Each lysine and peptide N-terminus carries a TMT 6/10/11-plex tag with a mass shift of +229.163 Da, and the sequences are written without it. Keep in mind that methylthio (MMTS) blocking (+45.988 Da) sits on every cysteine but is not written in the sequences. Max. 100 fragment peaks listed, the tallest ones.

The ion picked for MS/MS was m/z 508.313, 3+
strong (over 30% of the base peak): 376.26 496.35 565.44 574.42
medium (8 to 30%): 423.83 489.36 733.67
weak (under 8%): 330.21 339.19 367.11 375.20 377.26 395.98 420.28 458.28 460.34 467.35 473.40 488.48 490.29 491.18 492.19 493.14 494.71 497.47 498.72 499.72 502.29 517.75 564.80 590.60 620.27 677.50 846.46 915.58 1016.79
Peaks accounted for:
565.44  b8-H2O^2
376.26  y1
489.36  y2
423.83  b5^2
490.29  y2 M+1
467.35  b6^2
677.50  y4
846.46  b5
339.19  y4^2
458.28  b6-H2O^2
590.60  y3
377.26  b1
517.75  b7^2
367.11  b4^2
502.29  precursor-H2O^3
Possible sequences: {"FQDLISTIK": "near certain"}
Mods: only the fixed ones; Chemical formula: C65[13C]8H121N13[15N]2O19; Monoisotopic mass: 1521.9172 Da; Intensity explained: 45%; Taxon: Homo sapiens

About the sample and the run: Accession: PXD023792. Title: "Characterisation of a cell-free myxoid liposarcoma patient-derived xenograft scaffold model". The sample under study is from Homo sapiens. Experimental condition: material: decellularised tumour scaffold; clinical group: myxoid liposarcoma. Protein digestion was performed with trypsin. Fragmentation by CID; spectra measured on Orbitrap Fusion. Fragments were measured at unit resolution, so match them within 0.5 m/z.